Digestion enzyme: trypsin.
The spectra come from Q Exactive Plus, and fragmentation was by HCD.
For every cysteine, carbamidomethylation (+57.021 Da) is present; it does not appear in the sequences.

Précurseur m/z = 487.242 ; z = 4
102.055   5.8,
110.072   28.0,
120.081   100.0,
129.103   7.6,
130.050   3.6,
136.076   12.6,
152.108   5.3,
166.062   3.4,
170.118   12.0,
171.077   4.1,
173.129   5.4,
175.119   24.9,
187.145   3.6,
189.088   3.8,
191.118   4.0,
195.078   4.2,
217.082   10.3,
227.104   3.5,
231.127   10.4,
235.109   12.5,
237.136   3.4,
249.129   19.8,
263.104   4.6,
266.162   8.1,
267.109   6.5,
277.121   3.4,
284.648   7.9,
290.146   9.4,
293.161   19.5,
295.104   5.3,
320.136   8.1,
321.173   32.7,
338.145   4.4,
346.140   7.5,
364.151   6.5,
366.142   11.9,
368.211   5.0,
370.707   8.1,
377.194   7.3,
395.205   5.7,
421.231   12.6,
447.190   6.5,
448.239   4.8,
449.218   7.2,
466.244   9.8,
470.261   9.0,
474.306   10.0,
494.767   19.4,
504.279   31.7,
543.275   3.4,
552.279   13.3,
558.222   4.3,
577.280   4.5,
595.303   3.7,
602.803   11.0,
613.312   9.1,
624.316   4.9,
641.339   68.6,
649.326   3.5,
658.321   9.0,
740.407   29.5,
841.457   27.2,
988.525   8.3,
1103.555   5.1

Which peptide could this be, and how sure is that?
KHEAFETDFTVHK[hydroxyisobutyryl]DR - high, 90%

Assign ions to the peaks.
175.12: y1
290.15: y2
504.28: y3
641.34: y4
321.17: y4²⁺
740.41: y5
370.71: y5²⁺
841.46: y6
421.23: y6²⁺
988.53: y7
494.77: y7²⁺
1103.56: y8
552.28: y8²⁺
602.80: y9²⁺
266.16: b2
395.21: b3
466.24: b4
613.31: b5
624.32: y4-NH3
543.28: y8-H2O²⁺
658.32: y10-H2O²⁺
377.19: b3-H2O
449.22: b4-NH3
595.30: b5-H2O
189.09: int(TD-CO)
217.08: int(TD)
235.11: int(DF-CO)
237.14: int(VH)
263.10: int(DF)
267.11: int(HE)
277.12: int(FE)
320.14: int(HEA-H2O)
338.15: int(HEA)
346.14: int(TDF-H2O)
364.15: int(TDF)
102.06: Imm-E
110.07: Imm-H
120.08: Imm-F

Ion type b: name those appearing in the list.
b2, b3, b4 and b5.